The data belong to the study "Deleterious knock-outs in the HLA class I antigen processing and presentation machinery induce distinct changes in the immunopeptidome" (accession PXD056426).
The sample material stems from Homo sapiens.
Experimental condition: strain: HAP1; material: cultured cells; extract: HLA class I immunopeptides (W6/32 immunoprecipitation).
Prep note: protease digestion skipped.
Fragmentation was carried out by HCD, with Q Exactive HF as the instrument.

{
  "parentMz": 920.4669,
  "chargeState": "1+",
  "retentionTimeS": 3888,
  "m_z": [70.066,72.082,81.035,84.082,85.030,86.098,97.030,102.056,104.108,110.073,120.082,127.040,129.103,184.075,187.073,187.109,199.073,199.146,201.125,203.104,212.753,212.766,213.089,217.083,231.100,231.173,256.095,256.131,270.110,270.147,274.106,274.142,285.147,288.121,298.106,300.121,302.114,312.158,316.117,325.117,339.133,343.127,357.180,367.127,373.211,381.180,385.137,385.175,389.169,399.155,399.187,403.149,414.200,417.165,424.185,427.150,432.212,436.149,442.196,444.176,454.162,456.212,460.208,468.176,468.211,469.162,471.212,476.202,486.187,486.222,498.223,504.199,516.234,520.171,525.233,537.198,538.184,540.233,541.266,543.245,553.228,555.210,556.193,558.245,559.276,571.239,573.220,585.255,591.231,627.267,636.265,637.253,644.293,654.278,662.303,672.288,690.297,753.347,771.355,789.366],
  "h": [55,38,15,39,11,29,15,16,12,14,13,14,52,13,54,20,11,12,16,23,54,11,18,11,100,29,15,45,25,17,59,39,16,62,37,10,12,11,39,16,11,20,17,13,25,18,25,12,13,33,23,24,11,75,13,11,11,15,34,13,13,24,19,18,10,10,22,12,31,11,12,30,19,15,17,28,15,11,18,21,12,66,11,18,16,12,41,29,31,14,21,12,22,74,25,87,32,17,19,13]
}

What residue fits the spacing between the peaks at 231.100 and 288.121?
Observed 57.021, residue mass 57.021, matched to glycine (G).

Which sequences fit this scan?
TEGESSVVL
Chance of being right: 99%

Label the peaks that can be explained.
immonium V (72.082), immonium L/I (86.098), immonium E (102.056), a2 (203.104), b2 (231.100), y2 (231.173), GES-H2O internal (256.095), SSV-H2O internal (256.131), GES internal (274.106), SSV internal (274.142), b3 (288.121), EGE-H2O internal (298.106), EGE internal (316.117), SSVV internal (373.211), a4 (389.169), b4-H2O (399.155), EGES internal (403.149), b4 (417.165), a5 (476.202), b5-H2O (486.187), b5 (504.199), b6-H2O (573.220), b6 (591.231), a7 (662.303), b7-H2O (672.288), b7 (690.297), b8-H2O (771.355), b8 (789.366)

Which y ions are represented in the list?
y2.

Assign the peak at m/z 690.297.
The identity of the m/z 690.297 peak is b7: the first 7 residues (TEGESSV), charge 1+.